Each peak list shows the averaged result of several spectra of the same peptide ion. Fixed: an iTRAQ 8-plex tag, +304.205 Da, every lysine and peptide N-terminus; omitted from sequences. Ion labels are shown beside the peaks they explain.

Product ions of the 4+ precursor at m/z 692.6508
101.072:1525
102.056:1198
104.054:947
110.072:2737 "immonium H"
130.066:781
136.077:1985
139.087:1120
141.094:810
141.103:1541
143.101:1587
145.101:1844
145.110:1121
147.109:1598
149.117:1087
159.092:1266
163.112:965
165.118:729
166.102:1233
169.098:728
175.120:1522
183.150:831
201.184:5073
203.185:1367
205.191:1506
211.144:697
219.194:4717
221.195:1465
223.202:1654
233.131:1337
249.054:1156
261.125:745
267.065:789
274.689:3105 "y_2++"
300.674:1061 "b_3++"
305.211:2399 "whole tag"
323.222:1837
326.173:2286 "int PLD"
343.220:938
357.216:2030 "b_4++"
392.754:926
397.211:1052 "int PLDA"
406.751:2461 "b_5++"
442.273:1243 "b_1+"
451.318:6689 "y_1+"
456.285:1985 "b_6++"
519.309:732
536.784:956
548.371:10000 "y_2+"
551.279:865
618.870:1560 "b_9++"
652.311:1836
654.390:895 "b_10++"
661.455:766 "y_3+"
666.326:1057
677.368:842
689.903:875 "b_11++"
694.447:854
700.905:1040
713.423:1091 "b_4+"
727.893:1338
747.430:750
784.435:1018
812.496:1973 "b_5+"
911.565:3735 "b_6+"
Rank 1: HTGLVVPLDAANVDTDAIIPK, probability 0.99
PTMs: only the fixed ones
Formula: C110[13C]14H207N31[15N]2O37
Backbone bonds with an ion: 11 of 20
Protein: 3-isopropylmalate dehydratase small subunit (leuD, P30126)
Taxon: Escherichia coli
Order not fixed by the main ion series: T2-G3, P7-D9, N12-I18

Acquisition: Sample source (organism): Escherichia coli. Fragmentation was carried out by HCD.